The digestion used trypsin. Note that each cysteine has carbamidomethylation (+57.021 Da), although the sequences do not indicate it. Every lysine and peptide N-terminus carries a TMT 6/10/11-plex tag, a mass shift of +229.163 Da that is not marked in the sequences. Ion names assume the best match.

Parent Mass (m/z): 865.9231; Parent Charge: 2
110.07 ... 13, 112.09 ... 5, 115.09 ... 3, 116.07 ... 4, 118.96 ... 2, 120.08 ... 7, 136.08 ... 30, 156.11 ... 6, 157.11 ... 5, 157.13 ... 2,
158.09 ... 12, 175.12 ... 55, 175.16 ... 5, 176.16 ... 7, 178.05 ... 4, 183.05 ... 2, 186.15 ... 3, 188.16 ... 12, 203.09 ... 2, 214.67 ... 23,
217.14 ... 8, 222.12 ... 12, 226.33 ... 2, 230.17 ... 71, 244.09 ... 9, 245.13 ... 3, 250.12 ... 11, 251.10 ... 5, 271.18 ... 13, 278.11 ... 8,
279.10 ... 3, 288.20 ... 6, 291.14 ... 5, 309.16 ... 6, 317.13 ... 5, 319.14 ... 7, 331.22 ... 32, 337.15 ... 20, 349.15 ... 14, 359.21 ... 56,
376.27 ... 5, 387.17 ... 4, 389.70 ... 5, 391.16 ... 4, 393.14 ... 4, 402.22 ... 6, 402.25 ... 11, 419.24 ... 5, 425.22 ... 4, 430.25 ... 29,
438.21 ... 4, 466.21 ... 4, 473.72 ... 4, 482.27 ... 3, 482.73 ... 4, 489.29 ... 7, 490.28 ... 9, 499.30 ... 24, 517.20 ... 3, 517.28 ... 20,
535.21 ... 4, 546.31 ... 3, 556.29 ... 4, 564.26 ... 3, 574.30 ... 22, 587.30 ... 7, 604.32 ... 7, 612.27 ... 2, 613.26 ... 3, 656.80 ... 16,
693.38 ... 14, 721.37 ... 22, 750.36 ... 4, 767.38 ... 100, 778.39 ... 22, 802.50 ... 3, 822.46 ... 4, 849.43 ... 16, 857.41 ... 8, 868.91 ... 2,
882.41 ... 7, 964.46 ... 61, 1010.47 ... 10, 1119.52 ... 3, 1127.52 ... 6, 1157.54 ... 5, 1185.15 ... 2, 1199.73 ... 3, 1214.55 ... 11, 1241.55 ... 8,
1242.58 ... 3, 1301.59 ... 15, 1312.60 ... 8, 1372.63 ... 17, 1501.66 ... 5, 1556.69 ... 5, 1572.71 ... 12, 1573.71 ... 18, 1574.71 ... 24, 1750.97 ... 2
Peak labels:
* 112.09 = R-NH3 immonium
* 120.08 = F immonium
* 136.08 = Y immonium
* 157.11 = y(1)-H2O
* 158.09 = y(1)-NH3
* 175.12 = y(1)
* 203.09 = internal AM
* 217.14 = internal MI-CO
* 230.17 = cleaved tag
* 244.09 = internal GAD
* 245.13 = internal MI
* 250.12 = internal YN-CO
* 251.10 = internal DY-CO
* 271.18 = y(2)-NH3
* 278.11 = internal YN
* 279.10 = internal DY
* 288.20 = y(2)
* 317.13 = internal NAM
* 331.22 = a(1)
* 349.15 = internal YNA
* 359.21 = b(1)
* 391.16 = internal FGAD
* 393.14 = internal DYN
* 402.22 = y(3)-NH3
* 402.25 = a(2)
* 419.24 = y(3)
* 430.25 = b(2)
* 489.29 = a(3)
* 490.28 = y(4)
* 517.28 = b(3)
* 546.31 = a(4)
* 556.29 = b(4)-H2O
* 574.30 = b(4)
* 587.30 = y(5)-NH3
* 604.32 = y(5)
* 693.38 = a(5)
* 721.37 = b(5)
* 750.36 = y(6)-NH3
* 767.38 = y(6)
* 778.39 = b(6)
* 849.43 = b(7)
* 857.41 = parent-NH3++
* 882.41 = y(7)
* 964.46 = b(8)
* 1010.47 = y(9)
* 1127.52 = b(9)
* 1157.54 = y(10)
* 1214.55 = y(11)
* 1241.55 = b(10)
* 1301.59 = y(12)
* 1312.60 = b(11)
* 1372.63 = y(13)
Proposed sequence: EASGFGADYNAMIR
P(correct): 0.99
Close rivals: none found
Monoisotopic mass: 1729.8297 Da | Mass error: +1.1 ppm | Share of listed intensity explained: 72% | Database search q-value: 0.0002 | Observed mass: 1729.832 Da